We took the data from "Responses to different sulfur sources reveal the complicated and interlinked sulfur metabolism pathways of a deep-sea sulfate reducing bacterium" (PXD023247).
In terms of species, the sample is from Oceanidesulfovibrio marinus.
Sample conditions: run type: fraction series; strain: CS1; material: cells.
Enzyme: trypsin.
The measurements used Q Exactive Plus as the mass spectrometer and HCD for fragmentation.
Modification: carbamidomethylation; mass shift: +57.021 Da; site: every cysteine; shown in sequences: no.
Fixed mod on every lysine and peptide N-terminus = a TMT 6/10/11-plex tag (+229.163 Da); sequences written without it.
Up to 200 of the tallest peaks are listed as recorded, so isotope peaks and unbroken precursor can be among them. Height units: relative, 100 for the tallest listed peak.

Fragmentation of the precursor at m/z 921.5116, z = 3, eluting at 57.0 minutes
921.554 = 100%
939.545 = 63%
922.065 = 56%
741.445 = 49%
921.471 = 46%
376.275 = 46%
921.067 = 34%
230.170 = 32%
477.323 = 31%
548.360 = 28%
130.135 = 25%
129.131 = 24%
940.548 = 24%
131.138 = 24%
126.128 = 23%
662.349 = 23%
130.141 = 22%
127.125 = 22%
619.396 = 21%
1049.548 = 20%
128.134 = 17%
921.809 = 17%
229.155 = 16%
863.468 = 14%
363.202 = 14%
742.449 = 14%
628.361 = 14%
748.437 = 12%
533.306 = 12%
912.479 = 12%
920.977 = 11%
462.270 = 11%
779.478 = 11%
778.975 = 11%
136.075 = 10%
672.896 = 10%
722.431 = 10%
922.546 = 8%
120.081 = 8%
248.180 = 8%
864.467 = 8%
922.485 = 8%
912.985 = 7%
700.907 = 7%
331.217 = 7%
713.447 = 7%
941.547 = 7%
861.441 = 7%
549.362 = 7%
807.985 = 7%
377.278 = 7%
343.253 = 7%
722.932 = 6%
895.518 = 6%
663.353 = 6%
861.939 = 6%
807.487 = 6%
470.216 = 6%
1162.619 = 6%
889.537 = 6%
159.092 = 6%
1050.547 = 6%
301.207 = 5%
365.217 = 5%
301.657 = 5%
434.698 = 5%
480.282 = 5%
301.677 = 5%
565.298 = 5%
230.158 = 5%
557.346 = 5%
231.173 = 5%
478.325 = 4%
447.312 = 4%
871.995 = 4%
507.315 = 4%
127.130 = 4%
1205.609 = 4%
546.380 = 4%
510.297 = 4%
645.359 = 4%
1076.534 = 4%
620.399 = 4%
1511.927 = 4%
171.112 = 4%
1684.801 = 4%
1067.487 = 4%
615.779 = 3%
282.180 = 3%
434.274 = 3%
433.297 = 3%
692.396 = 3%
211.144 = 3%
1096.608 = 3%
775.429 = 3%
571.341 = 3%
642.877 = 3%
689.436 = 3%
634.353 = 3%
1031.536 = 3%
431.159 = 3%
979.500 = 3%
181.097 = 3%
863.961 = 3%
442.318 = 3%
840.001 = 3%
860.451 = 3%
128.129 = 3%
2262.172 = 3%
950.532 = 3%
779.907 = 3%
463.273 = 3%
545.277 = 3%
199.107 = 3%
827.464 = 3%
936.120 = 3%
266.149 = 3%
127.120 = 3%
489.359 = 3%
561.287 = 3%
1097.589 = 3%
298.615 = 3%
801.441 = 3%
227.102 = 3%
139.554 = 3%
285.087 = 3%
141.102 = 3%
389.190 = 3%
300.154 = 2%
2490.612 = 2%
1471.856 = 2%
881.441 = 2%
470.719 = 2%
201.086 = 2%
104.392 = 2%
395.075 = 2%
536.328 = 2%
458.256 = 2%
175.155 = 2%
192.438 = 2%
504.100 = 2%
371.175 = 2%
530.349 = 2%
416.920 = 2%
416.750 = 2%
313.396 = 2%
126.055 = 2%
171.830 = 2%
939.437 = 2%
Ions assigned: 126.128 -> reporter ion; 127.120 -> reporter ion; 127.125 -> reporter ion; 127.130 -> reporter ion; 128.129 -> reporter ion; 128.134 -> reporter ion; 129.131 -> reporter ion; 130.135 -> reporter ion; 130.141 -> reporter ion; 131.138 -> reporter ion; 159.092 -> immonium W; 171.112 -> internal-LG; 181.097 -> internal-PT-H2O; 199.107 -> internal-PT; 201.086 -> internal-AE; 211.144 -> internal-LP; 230.170 -> cleaved tag; 231.173 -> cleaved tag 13C; 266.149 -> internal-PPA; 300.154 -> internal-VAE; 363.202 -> internal-PPPA; 365.217 -> internal-PPAV; 376.275 -> y1; 377.278 -> y1 13C; 458.256 -> b3; 462.270 -> internal-PPPAV; 463.273 -> internal-PPPAV 13C; 477.323 -> y2; 478.325 -> y2 13C; 530.349 -> y3-H2O; 533.306 -> internal-PPPAVA; 548.360 -> y3; 549.362 -> y3 13C; 565.298 -> internal-PPAVAE; 571.341 -> b4; 619.396 -> y4; 620.399 -> y4 13C; 628.361 -> b5; 713.447 -> a6; 741.445 -> b6; 742.449 -> b6 13C; 748.437 -> y5; 863.468 -> y6; 864.467 -> y6 13C; 939.545 -> b8; 940.548 -> b8 13C; 941.547 -> b8 13C2; 1031.536 -> y7-H2O; 1049.548 -> y7; 1050.547 -> y7 13C; 1162.619 -> y8; 1471.856 -> b14
Suggested sequence: GGNLGLPTPPPAVAEIWDEAATK [secure, 99%]
Elemental formula: C120[13C]8H202N28[15N]2O37
Mass error: +2.7 ppm
Bond coverage: 14 of 22
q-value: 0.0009
Order not shown by the fragments: G1-N3, P7-T8, P9-A14